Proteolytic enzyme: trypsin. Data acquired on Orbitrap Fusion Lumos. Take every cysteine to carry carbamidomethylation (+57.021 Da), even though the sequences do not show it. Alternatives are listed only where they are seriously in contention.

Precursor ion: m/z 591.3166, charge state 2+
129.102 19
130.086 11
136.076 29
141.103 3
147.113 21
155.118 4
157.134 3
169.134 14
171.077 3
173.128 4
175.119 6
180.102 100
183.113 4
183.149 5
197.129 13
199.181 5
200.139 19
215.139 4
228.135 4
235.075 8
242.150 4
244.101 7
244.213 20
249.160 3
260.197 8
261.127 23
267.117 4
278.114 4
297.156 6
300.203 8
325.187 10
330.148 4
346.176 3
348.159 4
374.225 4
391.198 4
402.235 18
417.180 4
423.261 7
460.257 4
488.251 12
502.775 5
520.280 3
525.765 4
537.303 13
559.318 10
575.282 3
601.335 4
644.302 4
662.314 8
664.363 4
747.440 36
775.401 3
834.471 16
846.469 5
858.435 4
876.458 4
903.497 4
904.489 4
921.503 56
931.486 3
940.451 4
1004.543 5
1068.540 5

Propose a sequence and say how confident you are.
LM[+15.9949]SSPINYIK, near certain

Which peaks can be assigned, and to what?
921.50: y8 | 747.44: y6 | 136.08: imm. Y | 261.13: b2 | 147.11: y1 | 129.10: y1-H2O | 834.47: y7 | 537.30: y4 | 197.13: b2-CH4SO | 488.25: internal-PINY | 130.09: y1-NH3 | 559.32: p-CH4SO^2 | 325.19: internal-PIN | 260.20: y2 | 423.26: y3 | 1068.54: y9 | 1004.54: y9-CH4SO | 348.16: b3 | 903.50: y8-H2O | 417.18: b4-H2O | 391.20: internal-INY | 374.23: y6^2 | 330.15: b3-H2O | 858.44: b8-CH4SO | 525.77: y9-H2O^2 | 601.34: internal-PINYI | 520.28: y4-NH3

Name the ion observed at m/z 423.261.
That peak, m/z 423.261, is y3: the last 3 residues (YIK), charge 1+.

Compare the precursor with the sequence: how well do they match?
Theory gives m/z 591.3154; the error is then +2.1 ppm.

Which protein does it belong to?
AP-1 complex subunit gamma (EHI_196890, C4LVA7), residues 142 to 151.